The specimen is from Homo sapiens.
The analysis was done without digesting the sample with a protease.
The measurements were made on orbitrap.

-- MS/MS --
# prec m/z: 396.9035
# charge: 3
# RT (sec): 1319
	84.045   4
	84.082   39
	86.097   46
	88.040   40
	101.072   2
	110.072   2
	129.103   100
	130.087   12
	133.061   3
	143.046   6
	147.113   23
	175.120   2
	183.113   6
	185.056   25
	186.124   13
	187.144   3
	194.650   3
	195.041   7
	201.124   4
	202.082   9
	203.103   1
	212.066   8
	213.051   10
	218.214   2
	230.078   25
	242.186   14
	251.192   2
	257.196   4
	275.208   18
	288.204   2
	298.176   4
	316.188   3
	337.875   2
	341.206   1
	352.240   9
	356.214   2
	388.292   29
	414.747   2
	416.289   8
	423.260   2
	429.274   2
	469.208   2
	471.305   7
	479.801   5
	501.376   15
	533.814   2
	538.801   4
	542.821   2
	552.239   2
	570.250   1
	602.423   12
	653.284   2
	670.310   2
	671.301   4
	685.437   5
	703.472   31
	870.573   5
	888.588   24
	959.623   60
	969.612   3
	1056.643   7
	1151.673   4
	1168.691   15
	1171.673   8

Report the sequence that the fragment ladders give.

Neutral mass 1187.689 Da (precursor m/z 396.9035, 3+).

The y ladder begins at 19.018 (water plus a proton) and is read from the C-terminus:
y1 147.113: +128.095 = K
y2 275.208: +128.095 = K
y3 388.292: +113.084 = L/I
y4 501.376: +113.084 = L/I
y5 602.423: +101.047 = T
y6 703.472: +101.049 = T
y8 888.588: +185.116 = possibly G + K (order not shown)
y9 959.623: +71.035 = A
From the final y ion to the full peptide (MH+): 229.07 = possibly D + N (order not shown)

Result: {229.07}A{185.116}TTLLKK, incomplete where a mass is shown. Mass does not tell L from I, so L stands for either.

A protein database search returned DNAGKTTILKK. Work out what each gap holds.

229.07 Da is DN, whose residues add up to 229.070.
185.116 Da is GK, whose residues add up to 185.116.
The peptide's calculated mass is 1187.687 Da.

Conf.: confident
Fragment matches: 129.103 [y1-H2O]; 959.623 [y9]; 86.097 [imm. L/I]; 88.040 [a1]; 84.082 [imm. K-NH3]; 703.472 [y6]; 388.292 [y3]; 230.078 [b2]; 888.588 [y8]; 147.113 [y1]; 275.208 [y2]; 501.376 [y4]; 242.186 [int LK]; 186.124 [int GK]; 602.423 [y5]; 130.087 [y1-NH3]; 213.051 [b2-NH3]; 352.240 [y6 2+]; 202.082 [a2]; 212.066 [b2-H2O]; 416.289 [y7 2+]; 1056.643 [y10-NH3]; 870.573 [y8-H2O]; 257.196 [y2-H2O]; 671.301 [b7-NH3]; 298.176 [int TTI-H2O]; 194.650 [y3 2+]; 316.188 [int TTI]; 251.192 [y4 2+]; 670.310 [b7-H2O]; 469.208 [b5-NH3]; 429.274 [int TTIL]; 570.250 [b6-NH3]; 203.103 [int TT]